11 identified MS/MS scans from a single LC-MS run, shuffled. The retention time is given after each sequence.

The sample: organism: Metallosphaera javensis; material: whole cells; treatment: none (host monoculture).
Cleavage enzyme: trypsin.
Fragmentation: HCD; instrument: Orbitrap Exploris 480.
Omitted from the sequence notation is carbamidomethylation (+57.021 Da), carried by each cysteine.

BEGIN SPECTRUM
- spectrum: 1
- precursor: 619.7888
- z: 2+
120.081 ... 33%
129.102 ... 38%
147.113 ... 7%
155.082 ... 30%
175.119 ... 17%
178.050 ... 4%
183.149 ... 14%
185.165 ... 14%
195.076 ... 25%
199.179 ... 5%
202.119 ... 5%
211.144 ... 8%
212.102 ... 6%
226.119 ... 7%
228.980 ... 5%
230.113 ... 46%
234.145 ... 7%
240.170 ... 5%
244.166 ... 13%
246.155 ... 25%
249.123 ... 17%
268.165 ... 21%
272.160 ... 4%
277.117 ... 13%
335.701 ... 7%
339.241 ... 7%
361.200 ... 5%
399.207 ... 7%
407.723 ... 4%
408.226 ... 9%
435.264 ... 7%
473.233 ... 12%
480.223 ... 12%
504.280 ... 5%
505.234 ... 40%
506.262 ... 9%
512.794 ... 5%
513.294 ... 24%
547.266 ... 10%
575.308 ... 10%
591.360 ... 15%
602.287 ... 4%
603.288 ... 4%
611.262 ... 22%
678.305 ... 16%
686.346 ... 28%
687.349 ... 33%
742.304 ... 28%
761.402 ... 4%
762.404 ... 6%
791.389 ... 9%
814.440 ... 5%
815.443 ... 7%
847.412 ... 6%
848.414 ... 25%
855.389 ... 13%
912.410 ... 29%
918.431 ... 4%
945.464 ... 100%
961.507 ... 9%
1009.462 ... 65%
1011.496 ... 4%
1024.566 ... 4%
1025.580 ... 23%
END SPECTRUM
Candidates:
1. TQPGLMMSM[+15.9949]AR [probable, 95%]
Identified fragments: 175.12 [y1]; 202.12 [a2]; 212.10 [b2-H2O]; 230.11 [b2]; 246.16 [y2]; 268.17 [internal-PGL]; 399.21 [internal-PGLM]; 473.23 [y9-CH4SO++]; 480.22 [y4]; 505.23 [y9++]; 547.27 [y5-CH4SO]; 611.26 [y5]; 678.31 [y6-CH4SO]; 742.30 [y6]; 791.39 [y7-CH4SO]; 848.41 [y8-CH4SO]; 855.39 [y7]; 912.41 [y8]; 945.46 [y9-CH4SO]; 1009.46 [y9]
Recorded at 31.0 min

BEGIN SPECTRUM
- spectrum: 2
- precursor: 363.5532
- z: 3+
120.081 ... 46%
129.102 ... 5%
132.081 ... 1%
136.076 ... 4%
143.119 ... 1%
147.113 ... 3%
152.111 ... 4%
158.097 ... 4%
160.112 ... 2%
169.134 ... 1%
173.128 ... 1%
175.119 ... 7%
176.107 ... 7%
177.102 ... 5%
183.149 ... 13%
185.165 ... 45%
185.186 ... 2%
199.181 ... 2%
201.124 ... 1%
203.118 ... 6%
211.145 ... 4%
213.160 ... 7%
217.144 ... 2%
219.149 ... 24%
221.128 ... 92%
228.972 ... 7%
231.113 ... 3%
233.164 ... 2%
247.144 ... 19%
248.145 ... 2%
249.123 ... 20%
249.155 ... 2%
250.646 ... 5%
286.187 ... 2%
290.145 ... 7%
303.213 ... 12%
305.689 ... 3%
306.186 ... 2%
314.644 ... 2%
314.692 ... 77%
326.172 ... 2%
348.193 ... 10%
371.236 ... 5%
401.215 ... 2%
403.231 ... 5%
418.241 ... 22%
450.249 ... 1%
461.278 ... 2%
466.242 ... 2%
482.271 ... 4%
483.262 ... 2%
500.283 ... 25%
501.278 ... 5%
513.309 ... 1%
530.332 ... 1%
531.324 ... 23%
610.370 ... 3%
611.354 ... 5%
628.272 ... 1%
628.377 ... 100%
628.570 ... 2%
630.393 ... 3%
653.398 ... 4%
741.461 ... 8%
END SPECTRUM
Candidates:
1. TFVIPIDRK [confident, 99%]
Identified fragments: 120.08 [immonium F]; 129.10 [y1-H2O]; 147.11 [y1]; 152.11 [y2++]; 183.15 [internal-IP-CO]; 185.17 [internal-VI-CO]; 211.15 [internal-IP]; 213.16 [internal-VI]; 219.15 [internal-FV-CO]; 221.13 [a2]; 231.11 [b2-H2O]; 247.14 [internal-FV]; 249.12 [b2]; 286.19 [y2-NH3]; 303.21 [y2]; 305.69 [y5-H2O++]; 314.69 [y5++]; 326.17 [internal-PID]; 348.19 [b3]; 371.24 [y6++]; 401.22 [y3-NH3]; 418.24 [y3]; 461.28 [b4]; 482.27 [internal-PIDR]; 513.31 [y4-H2O]; 531.32 [y4]; 610.37 [y5-H2O]; 611.35 [y5-NH3]; 628.38 [y5]; 653.40 [b6-H2O]; 741.46 [y6]
Recorded at 36.3 min

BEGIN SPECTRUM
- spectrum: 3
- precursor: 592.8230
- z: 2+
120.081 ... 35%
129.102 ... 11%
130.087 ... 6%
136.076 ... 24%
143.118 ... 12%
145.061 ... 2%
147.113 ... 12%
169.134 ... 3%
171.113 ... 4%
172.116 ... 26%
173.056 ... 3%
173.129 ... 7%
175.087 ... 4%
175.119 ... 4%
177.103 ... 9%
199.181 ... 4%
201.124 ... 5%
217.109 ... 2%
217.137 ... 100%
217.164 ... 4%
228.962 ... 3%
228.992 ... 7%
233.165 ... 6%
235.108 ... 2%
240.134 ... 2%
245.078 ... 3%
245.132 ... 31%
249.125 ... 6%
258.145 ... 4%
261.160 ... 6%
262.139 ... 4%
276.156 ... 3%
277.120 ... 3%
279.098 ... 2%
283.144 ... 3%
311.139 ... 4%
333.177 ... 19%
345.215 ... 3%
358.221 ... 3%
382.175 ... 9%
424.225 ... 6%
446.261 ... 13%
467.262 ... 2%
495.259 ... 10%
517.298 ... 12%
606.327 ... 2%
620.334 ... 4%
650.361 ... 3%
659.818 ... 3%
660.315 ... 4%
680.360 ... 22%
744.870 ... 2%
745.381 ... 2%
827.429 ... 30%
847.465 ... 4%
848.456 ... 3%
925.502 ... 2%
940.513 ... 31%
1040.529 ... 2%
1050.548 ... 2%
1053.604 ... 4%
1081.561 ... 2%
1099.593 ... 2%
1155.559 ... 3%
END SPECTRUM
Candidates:
1. MIIFYAIGEK [confident, 99%]
Identified fragments: 120.08 [immonium F]; 129.10 [y1-H2O]; 130.09 [y1-NH3]; 136.08 [immonium Y]; 143.12 [internal-IG-CO]; 147.11 [y1]; 171.11 [internal-IG]; 217.14 [a2]; 233.17 [internal-IF-CO]; 235.11 [internal-YA]; 245.13 [b2]; 258.15 [y2-H2O]; 261.16 [internal-IF]; 276.16 [y2]; 283.14 [internal-FY-CO]; 311.14 [internal-FY]; 333.18 [y3]; 382.18 [internal-FYA]; 424.23 [internal-IFY]; 446.26 [y4]; 495.26 [internal-IFYA]; 517.30 [y5]; 680.36 [y6]; 827.43 [y7]; 940.51 [y8]; 1053.60 [y9]
Recorded at 61.5 min

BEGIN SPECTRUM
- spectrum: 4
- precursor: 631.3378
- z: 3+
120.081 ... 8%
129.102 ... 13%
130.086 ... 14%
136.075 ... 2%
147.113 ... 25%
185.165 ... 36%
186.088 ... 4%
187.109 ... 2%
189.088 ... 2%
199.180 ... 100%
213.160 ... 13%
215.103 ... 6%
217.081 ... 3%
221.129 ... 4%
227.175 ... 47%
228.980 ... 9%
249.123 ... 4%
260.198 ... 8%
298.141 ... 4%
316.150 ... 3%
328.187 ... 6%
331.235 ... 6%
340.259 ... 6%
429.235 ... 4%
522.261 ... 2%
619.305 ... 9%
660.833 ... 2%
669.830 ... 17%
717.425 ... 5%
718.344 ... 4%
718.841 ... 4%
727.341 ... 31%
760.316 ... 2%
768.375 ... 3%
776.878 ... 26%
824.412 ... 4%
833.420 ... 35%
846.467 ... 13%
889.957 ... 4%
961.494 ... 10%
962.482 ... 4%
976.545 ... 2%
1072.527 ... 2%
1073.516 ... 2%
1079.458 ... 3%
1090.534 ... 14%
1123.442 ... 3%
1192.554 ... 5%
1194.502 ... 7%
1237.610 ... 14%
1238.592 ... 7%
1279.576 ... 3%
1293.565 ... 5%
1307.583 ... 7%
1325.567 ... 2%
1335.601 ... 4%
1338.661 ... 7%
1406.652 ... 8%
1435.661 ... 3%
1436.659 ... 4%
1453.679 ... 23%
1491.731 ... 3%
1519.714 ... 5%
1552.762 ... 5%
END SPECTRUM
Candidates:
1. IILVDTFEDERTEALK [confident, 99%]
Identified fragments: 120.08 [immonium F]; 129.10 [y1-H2O]; 130.09 [y1-NH3]; 147.11 [y1]; 185.17 [internal-LV-CO]; 187.11 [internal-VD-CO]; 189.09 [internal-DT-CO]; 199.18 [a2]; 213.16 [internal-LV]; 215.10 [internal-VD]; 217.08 [internal-DT]; 221.13 [internal-TF-CO]; 227.18 [b2]; 249.12 [internal-TF]; 260.20 [y2]; 298.14 [internal-VDT-H2O]; 316.15 [internal-VDT]; 328.19 [internal-LVD]; 331.24 [y3]; 340.26 [b3]; 429.24 [internal-LVDT]; 619.31 [y10++]; 669.83 [y11++]; 717.43 [y6]; 718.34 [y12-H2O++]; 718.84 [y12-H2O++ M+1]; 727.34 [y12++]; 776.88 [y13++]; 824.41 [y14-H2O++]; 833.42 [y14++]; 846.47 [y7]; 889.96 [y15++]; 961.49 [y8]; 1072.53 [y9-H2O]; 1073.52 [y9-NH3]; 1090.53 [y9]; 1237.61 [y10]; 1338.66 [y11]; 1435.66 [y12-H2O]; 1436.66 [y12-NH3]; 1453.68 [y12]; 1552.76 [y13]
Recorded at 55.5 min

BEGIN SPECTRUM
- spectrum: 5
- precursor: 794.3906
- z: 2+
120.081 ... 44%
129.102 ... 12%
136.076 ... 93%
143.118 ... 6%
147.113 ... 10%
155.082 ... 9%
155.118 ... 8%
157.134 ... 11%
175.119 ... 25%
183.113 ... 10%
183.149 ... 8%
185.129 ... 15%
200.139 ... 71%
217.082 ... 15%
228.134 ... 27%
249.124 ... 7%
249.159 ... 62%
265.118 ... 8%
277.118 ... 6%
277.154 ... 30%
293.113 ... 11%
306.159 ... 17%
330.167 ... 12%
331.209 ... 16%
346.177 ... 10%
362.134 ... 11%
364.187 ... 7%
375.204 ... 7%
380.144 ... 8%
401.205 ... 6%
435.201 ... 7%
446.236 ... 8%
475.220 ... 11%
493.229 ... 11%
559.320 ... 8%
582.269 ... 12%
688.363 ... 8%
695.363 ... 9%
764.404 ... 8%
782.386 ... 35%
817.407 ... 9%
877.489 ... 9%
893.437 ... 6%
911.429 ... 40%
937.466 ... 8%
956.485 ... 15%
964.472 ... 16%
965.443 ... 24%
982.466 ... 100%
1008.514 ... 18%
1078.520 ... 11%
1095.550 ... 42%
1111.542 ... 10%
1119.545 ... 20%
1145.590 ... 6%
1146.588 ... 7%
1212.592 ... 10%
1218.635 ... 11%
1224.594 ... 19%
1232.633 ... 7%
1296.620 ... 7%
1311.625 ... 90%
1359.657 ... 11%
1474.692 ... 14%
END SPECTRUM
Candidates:
1. IYSEIAESLFEMR [confident, 99%]
Identified fragments: 120.08 [immonium F]; 136.08 [immonium Y]; 157.13 [internal-IA-CO]; 175.12 [y1]; 185.13 [internal-IA]; 217.08 [internal-SE]; 249.12 [internal-FE-CO]; 249.16 [a2]; 277.12 [internal-FE]; 277.15 [b2]; 306.16 [y2]; 330.17 [internal-SEI]; 346.18 [b3-H2O]; 362.13 [internal-YSE-H2O]; 364.19 [b3]; 380.14 [internal-YSE]; 401.21 [internal-SEIA]; 435.20 [y3]; 475.22 [b4-H2O]; 493.23 [b4]; 582.27 [y4]; 782.39 [y6]; 911.43 [y7]; 965.44 [y8-NH3]; 982.47 [y8]; 1078.52 [y9-NH3]; 1095.55 [y9]; 1224.59 [y10]; 1311.63 [y11]; 1474.69 [y12]
Recorded at 72.4 min

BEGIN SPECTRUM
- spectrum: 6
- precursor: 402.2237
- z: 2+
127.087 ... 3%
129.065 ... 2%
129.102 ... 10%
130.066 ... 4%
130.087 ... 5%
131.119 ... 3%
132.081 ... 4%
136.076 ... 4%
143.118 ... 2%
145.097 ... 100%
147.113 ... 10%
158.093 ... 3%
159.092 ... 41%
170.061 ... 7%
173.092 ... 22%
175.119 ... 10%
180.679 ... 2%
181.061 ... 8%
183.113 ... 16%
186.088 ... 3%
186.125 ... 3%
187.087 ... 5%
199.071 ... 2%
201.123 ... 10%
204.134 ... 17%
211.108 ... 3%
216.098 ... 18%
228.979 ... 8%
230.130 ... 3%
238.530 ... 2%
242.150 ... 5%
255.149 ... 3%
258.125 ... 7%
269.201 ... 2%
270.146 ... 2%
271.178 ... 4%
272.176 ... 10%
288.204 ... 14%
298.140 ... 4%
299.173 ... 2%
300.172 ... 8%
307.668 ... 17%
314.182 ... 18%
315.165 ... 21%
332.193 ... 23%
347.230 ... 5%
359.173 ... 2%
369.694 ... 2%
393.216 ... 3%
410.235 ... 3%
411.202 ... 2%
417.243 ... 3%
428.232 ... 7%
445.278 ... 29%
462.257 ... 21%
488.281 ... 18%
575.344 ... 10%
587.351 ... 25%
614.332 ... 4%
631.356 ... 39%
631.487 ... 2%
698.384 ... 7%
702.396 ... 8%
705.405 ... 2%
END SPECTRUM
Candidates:
1. TAWLQGK [confident, 99%]
Identified fragments: 129.10 [y1-H2O]; 130.09 [y1-NH3]; 145.10 [a2]; 147.11 [y1]; 158.09 [internal-QG-CO]; 159.09 [immonium W]; 173.09 [b2]; 186.09 [internal-QG]; 186.13 [y2-H2O]; 204.13 [y2]; 230.13 [internal-AW-CO]; 242.15 [internal-LQ]; 258.13 [internal-AW]; 272.18 [internal-WL-CO]; 299.17 [internal-LQG]; 300.17 [internal-WL]; 307.67 [y5-NH3++]; 314.18 [y3-H2O]; 315.17 [y3-NH3]; 332.19 [y3]; 359.17 [b3]; 393.22 [prec-H2O++]; 428.23 [internal-WLQ]; 445.28 [y4]; 614.33 [y5-NH3]; 631.36 [y5]; 702.40 [y6]
Recorded at 27.2 min

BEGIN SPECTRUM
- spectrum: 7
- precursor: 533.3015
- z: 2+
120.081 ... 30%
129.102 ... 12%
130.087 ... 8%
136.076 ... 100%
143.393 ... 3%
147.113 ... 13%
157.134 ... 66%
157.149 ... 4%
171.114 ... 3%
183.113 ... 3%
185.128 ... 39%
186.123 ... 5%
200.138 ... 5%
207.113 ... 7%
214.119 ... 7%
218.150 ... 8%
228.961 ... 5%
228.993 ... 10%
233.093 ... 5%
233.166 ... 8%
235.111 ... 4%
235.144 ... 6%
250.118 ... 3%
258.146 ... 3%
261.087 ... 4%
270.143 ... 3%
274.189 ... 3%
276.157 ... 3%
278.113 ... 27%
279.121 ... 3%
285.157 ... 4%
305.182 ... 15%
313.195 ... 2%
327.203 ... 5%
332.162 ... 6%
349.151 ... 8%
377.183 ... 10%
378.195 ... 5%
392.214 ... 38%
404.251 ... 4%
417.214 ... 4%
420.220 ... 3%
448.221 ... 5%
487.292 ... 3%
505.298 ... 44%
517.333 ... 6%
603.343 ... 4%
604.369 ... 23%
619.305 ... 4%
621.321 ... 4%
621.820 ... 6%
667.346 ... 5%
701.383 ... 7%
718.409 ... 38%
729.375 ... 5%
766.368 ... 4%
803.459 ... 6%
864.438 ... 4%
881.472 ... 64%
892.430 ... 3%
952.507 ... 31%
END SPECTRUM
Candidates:
1. LAYNVLSSAK [confident, 99%]
Identified fragments: 129.10 [y1-H2O]; 130.09 [y1-NH3]; 136.08 [immonium Y]; 147.11 [y1]; 157.13 [a2]; 185.13 [b2]; 186.12 [internal-NV-CO]; 200.14 [y2-H2O]; 214.12 [internal-NV]; 218.15 [y2]; 250.12 [internal-YN-CO]; 278.11 [internal-YN]; 305.18 [y3]; 327.20 [internal-NVL]; 349.15 [internal-AYN]; 377.18 [internal-YNV]; 392.21 [y4]; 448.22 [internal-AYNV]; 487.29 [y5-H2O]; 505.30 [y5]; 604.37 [y6]; 701.38 [y7-NH3]; 718.41 [y7]; 864.44 [y8-NH3]; 881.47 [y8]; 952.51 [y9]
Recorded at 37.1 min

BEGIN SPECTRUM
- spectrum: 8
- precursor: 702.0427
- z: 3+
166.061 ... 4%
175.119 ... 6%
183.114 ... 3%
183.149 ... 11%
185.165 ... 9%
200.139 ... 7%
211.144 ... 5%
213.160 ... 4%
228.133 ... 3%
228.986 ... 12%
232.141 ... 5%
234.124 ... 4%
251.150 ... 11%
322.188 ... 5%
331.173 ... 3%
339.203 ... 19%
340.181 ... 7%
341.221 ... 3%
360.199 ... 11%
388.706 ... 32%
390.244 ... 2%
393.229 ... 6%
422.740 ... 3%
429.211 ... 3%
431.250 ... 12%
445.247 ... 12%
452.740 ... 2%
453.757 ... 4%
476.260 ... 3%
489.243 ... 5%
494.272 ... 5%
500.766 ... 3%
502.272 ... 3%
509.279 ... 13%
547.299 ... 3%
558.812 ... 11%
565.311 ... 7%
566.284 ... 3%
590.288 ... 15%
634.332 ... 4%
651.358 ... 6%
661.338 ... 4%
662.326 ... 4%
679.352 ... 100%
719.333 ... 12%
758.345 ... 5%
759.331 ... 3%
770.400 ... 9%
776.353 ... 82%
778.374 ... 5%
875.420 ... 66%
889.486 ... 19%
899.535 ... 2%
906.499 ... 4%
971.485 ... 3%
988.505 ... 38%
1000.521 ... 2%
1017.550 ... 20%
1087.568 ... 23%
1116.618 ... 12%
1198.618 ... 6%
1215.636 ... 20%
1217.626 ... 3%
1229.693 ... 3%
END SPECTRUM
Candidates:
1. IHAATANPLQVVVAETEQGR [confident, 99%]
Identified fragments: 175.12 [y1]; 183.15 [internal-PL-CO]; 200.14 [internal-QV-CO]; 211.14 [internal-PL]; 228.13 [internal-QV]; 232.14 [y2]; 251.15 [b2]; 322.19 [b3]; 331.17 [b7-H2O++]; 339.20 [internal-PLQ]; 340.18 [b7++]; 341.22 [internal-LQV]; 360.20 [y3]; 388.71 [b8++]; 393.23 [b4]; 445.25 [b9++]; 476.26 [b5-H2O]; 489.24 [y4]; 494.27 [b5]; 500.77 [b10-NH3++]; 509.28 [b10++]; 547.30 [b6-H2O]; 558.81 [b11++]; 565.31 [b6]; 590.29 [y5]; 651.36 [a7]; 661.34 [b7-H2O]; 662.33 [b7-NH3]; 679.35 [b7]; 719.33 [y6]; 889.49 [b9]; 971.49 [y9-NH3]; 988.51 [y9]; 1000.52 [b10-NH3]; 1017.55 [b10]; 1087.57 [y10]; 1116.62 [b11]; 1198.62 [y11-NH3]; 1215.64 [y11]
Recorded at 55.6 min

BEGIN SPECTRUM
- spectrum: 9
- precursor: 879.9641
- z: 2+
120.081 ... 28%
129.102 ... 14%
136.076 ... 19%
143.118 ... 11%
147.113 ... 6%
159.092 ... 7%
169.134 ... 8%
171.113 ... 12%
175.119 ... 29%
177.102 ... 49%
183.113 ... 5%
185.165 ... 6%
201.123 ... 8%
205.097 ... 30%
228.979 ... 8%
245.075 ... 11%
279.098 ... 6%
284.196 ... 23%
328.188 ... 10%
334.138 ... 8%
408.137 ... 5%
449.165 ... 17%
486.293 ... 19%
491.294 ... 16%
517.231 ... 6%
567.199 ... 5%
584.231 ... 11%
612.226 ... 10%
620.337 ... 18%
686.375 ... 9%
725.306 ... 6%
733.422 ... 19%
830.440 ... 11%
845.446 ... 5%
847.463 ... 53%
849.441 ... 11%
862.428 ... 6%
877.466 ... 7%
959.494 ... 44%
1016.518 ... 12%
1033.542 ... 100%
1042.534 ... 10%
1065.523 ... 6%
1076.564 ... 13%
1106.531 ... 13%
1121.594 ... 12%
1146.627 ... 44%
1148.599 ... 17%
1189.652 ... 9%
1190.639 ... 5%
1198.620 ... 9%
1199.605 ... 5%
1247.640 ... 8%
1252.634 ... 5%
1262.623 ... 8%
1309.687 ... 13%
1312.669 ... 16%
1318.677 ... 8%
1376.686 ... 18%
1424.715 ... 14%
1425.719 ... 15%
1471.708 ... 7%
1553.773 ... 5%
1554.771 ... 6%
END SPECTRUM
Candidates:
1. GILVNGVM[+15.9949]PGWTLTER [confident, 99%]
Identified fragments: 143.12 [a2]; 159.09 [immonium W]; 171.11 [b2]; 175.12 [y1]; 284.20 [b3]; 959.49 [y8]; 1042.53 [y9-CH4SO]; 1106.53 [y9]; 1198.62 [y11-CH4SO]; 1262.62 [y11]; 1312.67 [y12-CH4SO]
Recorded at 62.2 min

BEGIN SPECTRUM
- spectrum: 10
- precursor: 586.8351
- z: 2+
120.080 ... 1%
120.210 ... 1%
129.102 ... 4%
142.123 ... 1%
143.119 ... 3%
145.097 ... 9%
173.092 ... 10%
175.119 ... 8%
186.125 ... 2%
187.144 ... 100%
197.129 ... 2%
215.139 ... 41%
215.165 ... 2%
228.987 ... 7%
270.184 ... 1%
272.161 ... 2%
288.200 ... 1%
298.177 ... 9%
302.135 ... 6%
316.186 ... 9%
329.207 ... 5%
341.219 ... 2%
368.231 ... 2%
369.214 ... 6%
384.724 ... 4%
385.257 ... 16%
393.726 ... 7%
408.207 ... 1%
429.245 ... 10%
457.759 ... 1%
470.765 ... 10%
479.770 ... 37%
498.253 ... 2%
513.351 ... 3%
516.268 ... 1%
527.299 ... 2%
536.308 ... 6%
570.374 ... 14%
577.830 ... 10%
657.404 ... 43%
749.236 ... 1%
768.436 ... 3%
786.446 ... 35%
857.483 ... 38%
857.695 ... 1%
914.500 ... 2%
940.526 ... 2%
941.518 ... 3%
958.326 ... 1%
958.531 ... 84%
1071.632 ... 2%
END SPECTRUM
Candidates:
1. TLTAESGKPIR [confident, 99%]
Identified fragments: 145.10 [internal-TA-CO]; 173.09 [internal-TA]; 175.12 [y1]; 186.13 [internal-GK]; 187.14 [a2]; 197.13 [b2-H2O]; 215.14 [b2]; 288.20 [y2]; 298.18 [b3-H2O]; 302.14 [internal-TAE]; 316.19 [b3]; 329.21 [y6++]; 368.23 [y3-NH3]; 369.21 [b4-H2O]; 384.72 [y7-H2O++]; 385.26 [y3]; 393.73 [y7++]; 429.25 [y8++]; 470.77 [y9-H2O++]; 479.77 [y9++]; 498.25 [b5-H2O]; 513.35 [y4]; 516.27 [b5]; 536.31 [y10++]; 570.37 [y5]; 577.83 [prec-H2O++]; 657.40 [y6]; 768.44 [y7-H2O]; 786.45 [y7]; 857.48 [y8]; 940.53 [y9-H2O]; 958.53 [y9]
Recorded at 20.0 min

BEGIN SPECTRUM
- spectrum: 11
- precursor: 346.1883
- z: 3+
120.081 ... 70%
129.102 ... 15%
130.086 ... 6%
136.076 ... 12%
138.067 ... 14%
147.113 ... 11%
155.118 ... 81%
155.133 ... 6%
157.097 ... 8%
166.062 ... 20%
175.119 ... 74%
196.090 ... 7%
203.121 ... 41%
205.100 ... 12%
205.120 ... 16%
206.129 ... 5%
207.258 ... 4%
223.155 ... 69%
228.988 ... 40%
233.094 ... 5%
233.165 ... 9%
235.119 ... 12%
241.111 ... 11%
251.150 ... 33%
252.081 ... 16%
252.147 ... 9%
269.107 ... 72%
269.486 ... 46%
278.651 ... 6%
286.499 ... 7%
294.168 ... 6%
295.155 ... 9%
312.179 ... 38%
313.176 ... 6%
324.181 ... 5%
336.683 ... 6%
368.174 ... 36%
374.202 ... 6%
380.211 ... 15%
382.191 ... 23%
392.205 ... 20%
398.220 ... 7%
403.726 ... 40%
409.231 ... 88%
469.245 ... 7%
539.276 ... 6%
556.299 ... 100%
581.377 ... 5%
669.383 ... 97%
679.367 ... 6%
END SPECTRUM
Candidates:
1. VMHIFPHR [confident, 99%]
Identified fragments: 120.08 [immonium F]; 175.12 [y1]; 203.12 [a2]; 205.12 [y3++]; 223.16 [internal-HI-CO]; 235.12 [internal-PH]; 241.11 [internal-MH-CO]; 251.15 [internal-HI]; 269.11 [internal-MH]; 269.49 [y6+++]; 278.65 [y4++]; 294.17 [y2-H2O]; 295.16 [y2-NH3]; 312.18 [y2]; 368.17 [b3]; 382.19 [internal-MHI]; 392.21 [y3-NH3]; 398.22 [internal-HIF]; 403.73 [y6++]; 409.23 [y3]; 469.25 [y7++]; 539.28 [y4-NH3]; 556.30 [y4]; 669.38 [y5]
Recorded at 24.3 min